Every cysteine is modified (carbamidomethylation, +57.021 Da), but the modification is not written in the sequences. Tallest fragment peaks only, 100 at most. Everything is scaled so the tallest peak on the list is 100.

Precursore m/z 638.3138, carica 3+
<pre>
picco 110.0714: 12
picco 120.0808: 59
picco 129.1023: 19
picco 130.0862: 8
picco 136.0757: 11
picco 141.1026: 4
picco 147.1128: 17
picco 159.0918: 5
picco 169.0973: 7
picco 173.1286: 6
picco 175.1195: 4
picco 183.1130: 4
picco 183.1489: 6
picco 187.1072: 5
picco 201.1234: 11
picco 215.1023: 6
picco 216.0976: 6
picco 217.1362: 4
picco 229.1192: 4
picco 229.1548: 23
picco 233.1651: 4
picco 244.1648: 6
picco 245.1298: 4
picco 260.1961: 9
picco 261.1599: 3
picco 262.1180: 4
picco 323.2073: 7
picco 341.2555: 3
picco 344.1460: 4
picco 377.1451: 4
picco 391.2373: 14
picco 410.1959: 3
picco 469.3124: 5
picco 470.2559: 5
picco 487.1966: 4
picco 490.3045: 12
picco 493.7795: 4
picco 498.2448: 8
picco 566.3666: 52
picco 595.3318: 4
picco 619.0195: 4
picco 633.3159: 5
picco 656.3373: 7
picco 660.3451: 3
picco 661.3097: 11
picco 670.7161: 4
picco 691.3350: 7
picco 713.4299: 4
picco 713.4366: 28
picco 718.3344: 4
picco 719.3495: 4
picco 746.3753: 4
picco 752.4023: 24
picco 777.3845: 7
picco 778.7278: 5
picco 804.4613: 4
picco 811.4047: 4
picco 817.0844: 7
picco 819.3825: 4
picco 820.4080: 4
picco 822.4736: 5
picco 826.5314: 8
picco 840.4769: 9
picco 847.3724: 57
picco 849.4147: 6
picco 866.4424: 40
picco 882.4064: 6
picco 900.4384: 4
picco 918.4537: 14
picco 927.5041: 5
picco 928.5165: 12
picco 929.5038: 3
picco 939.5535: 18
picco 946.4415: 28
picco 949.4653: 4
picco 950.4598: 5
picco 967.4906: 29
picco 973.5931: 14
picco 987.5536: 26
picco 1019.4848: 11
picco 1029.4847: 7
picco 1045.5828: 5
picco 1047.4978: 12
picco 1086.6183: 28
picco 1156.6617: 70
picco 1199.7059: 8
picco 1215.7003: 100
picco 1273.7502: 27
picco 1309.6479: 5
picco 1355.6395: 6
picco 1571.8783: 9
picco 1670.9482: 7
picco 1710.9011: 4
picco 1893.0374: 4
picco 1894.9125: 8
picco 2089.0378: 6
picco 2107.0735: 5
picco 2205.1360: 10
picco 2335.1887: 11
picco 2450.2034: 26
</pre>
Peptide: GGFVHYGEVTNDFVMLK
Match confidence: 0.99
Other candidates: none close
Elemental formula: C88H129N21O25S | Calculated monoisotopic mass: 1911.9189 Da | Precursor mass error: +0.3 ppm | Intensity explained: 35% | Cleavages seen: 12 of 16 | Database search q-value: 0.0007 | Protein match: Large ribosomal subunit protein uL3 (RPL3, P39023) | Protein positions: 318-334 | Protein's organism: Homo sapiens | Measured neutral mass: 1911.920 Da | Cleavage: one end was not made by the enzyme | Order taken from the database: G1-F3, V4-H5, D12-F13
Assigned peaks:
mz,ion
147.1128,y1
260.1961,y2
391.2373,y3
490.3045,y4
752.4023,y6
866.4424,y7
967.4906,y8
262.1180,b3
498.2448,b5
661.3097,b6
718.3344,b7
847.3724,b8
946.4415,b9
1047.4978,b10
129.1023,y1-H2O
130.0862,y1-NH3
849.4147,y7-NH3
950.4598,y8-NH3
1029.4847,b10-H2O
633.3159,a6
819.3825,a8
377.1451,int. NDF
487.1966,int. HYGE
110.0714,Imm-H
120.0808,Imm-F
136.0757,Imm-Y

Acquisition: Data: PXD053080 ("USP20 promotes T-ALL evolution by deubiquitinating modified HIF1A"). Taxonomy: Homo sapiens. Recorded for this sample: material: cell lysate immunoprecipitate; genotype: USP20-Flag overexpression; treatment: control IgG pull-down. enzyme=trypsin. Acquisition was done on Orbitrap Exploris 480. Multiply charged fragments may be listed at their singly charged m/z, since the data were charge-deconvoluted.